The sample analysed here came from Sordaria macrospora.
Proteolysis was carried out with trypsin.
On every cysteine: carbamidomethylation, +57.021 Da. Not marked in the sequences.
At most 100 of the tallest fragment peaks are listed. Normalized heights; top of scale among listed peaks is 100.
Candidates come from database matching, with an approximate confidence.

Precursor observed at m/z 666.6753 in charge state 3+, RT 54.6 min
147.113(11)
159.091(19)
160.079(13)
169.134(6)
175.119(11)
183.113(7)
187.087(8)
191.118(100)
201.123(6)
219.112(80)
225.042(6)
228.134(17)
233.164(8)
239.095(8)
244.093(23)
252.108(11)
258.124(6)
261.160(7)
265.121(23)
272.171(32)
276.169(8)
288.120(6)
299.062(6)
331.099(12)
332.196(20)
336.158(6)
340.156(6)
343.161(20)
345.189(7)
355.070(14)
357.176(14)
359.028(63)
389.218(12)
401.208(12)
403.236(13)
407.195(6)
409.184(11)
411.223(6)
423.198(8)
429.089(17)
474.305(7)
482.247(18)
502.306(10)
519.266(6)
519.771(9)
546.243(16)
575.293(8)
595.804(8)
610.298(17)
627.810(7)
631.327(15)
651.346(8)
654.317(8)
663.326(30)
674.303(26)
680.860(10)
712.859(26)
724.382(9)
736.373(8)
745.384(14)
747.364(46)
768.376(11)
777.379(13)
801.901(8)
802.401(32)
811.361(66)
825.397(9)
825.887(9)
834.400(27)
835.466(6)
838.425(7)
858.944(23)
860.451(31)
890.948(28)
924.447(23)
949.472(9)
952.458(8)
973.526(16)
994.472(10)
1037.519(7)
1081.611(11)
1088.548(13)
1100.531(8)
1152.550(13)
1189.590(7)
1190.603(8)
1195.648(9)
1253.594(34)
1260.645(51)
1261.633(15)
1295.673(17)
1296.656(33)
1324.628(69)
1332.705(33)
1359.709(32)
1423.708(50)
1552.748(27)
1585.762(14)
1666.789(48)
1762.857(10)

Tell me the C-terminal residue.
Residue: arginine (R).

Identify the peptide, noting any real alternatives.
#1 AFLNEVATDIIHQHSM(+15.99)R | fairly confident, 90%

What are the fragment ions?
mz,ion
175.119,y1
191.118,a2
219.112,b2
288.120,int. ATD
332.196,b3
343.161,int. NEV
345.189,y3-CH4SO
357.176,int. LNE
409.184,y3
482.247,y4-CH4SO
519.266,y8^2+
546.243,y4
654.317,y11-NH3^2+
674.303,y5
745.384,b7
747.364,y6-CH4SO
811.361,y6
825.397,y14-NH3^2+
860.451,y7-CH4SO
924.447,y7
973.526,y8-CH4SO
1037.519,y8
1152.550,y9
1253.594,y10
1260.645,y11-CH4SO
1324.628,y11
1359.709,y12-CH4SO
1423.708,y12
1552.748,y13
1666.789,y14
1762.857,y15-NH3

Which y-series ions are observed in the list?
y1, y3, y4, y5, y6, y7, y8, y9, y10, y11, y12, y13 and y14.